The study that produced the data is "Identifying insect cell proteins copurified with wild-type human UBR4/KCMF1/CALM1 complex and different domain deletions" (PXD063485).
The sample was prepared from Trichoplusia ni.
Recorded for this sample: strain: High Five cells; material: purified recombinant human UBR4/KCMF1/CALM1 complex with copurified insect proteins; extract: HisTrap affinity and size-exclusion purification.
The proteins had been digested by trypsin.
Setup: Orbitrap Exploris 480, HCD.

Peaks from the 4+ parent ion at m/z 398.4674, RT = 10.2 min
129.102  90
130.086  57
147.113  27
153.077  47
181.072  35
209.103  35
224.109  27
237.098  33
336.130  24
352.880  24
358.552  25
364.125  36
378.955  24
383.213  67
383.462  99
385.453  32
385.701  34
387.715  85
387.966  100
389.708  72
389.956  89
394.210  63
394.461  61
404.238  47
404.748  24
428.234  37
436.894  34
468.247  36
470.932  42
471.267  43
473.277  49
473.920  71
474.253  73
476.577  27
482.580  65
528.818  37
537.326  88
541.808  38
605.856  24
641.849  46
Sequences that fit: not identified
Measured neutral mass: 1589.840 Da